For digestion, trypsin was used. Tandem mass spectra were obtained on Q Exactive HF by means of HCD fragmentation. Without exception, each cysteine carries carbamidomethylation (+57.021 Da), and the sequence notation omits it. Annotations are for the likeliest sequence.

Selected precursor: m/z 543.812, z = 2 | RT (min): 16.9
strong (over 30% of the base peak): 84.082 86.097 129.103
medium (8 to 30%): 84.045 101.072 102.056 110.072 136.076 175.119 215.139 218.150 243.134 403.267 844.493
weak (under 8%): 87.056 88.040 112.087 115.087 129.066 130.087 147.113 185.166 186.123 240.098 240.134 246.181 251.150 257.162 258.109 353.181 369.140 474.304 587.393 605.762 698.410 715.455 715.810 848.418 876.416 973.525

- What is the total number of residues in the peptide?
  Its length is 10 residues.

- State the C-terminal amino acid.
  Residue: lysine (K).

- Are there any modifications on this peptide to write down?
  No modification to report.

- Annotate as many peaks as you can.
  147.11 y1 +K | 218.15 y2 +A | 403.27 y4 +GK | 474.30 y5 +A | 587.39 y6 +L | 715.46 y7 +Q | 844.49 y8 +E | 973.53 y9 +E | 243.13 b2 +IE | 129.10 y1-H2O | 130.09 y1-NH3 | 698.41 y7-NH3 | 215.14 a2 | 129.07 internal-AG | 186.12 internal-GK | 240.10 internal-EQ-H2O | 257.16 internal-AGK | 258.11 internal-EQ | 84.05 immonium E-H2O | 84.08 immonium K-NH3 | 86.10 immonium L/I | 101.07 immonium Q | 102.06 immonium E

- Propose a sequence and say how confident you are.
    IEEQLAGKAK 99%

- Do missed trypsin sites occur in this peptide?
  Missed after K8; count 1.